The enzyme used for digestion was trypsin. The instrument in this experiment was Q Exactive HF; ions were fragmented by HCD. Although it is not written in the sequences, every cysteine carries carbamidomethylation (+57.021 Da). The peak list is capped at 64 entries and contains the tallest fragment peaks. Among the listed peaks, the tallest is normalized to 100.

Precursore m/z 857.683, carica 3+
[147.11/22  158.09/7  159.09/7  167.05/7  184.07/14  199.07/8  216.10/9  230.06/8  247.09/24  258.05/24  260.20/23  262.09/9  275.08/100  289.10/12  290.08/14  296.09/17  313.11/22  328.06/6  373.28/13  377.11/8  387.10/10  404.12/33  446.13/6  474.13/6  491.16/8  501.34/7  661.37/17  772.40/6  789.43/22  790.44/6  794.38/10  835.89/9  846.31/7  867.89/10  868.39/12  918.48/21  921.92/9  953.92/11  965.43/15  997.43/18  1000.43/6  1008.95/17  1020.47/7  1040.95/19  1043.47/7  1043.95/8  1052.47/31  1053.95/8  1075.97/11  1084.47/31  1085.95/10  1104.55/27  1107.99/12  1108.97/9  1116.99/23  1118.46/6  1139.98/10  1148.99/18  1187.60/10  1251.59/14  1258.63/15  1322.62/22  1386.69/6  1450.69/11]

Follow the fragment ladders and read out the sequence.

Taking the precursor at m/z 857.683 with its charge of 3+, we get a neutral mass of 2570.027 Da.

y ions: C-terminus first, starting mass water plus a proton (19.018):
y1 147.11: +128.09 = K
y2 260.20: +113.09 = L/I
y3 373.28: +113.08 = L/I
y4 501.34: +128.06 = Q
y5 661.37: +160.03 = C(+57.02)
y6 789.43: +128.06 = Q
y7 918.48: +129.05 = E
y8 1104.55: +186.07 = W
y9 1251.59: +147.04 = M(+15.99)
y10 1322.62: +71.03 = A
y11 1450.69: +128.07 = Q
Intact peptide (MH+) less the final y ion: 1120.34 = residues not identified by this step

The b series goes from the N-terminus, and its starting value is a proton (1.007):
b2 275.08: +274.07 = possibly C(+57.02) + N
b3 404.12: +129.04 = E
b4 491.16: +87.04 = S

Joining the ladders at b 491.16 and y 1450.69: 630.19 = residues not identified by this step

These steps get as far as {274.07}ES{630.19}QAM[+15.9949]WEQCQLLK, leaving the gaps open. Read L as L or I.

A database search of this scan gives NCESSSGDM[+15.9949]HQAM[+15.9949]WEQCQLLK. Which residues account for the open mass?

274.07 Da is NC[+57.0215], whose residues add up to 274.074.
630.19 Da is SSGDM[+15.9949]H, whose residues add up to 630.207.
Calculated mass 2570.029 Da; observed 2570.027 Da.

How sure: 99%
Matched peaks:
147.11 y1
159.09 imm W
247.09 a2
258.05 b2-NH3
260.20 y2
262.09 int CE-CO
275.08 b2
289.10 int QC
290.08 int CE
373.28 y3
377.11 int CES
387.10 b3-NH3
404.12 b3
474.13 b4-NH3
491.16 b4
501.34 y4
661.37 y5
772.40 y6-NH3
789.43 y6
835.89 y13-CH4SO 2+
867.89 y13 2+
868.39 y13 2+ isotope
918.48 y7
921.92 y15-CH4SO 2+
953.92 y15 2+
965.43 y16-CH4SO 2+
997.43 y16 2+
1008.95 y17-CH4SO 2+
1040.95 y17 2+
1052.47 y18-CH4SO 2+
1084.47 y18 2+
1104.55 y8
1116.99 y19-CH4SO 2+
1139.98 y19-H2O 2+
1148.99 y19 2+
1251.59 y9
1258.63 y10-CH4SO
1322.62 y10
1386.69 y11-CH4SO
1450.69 y11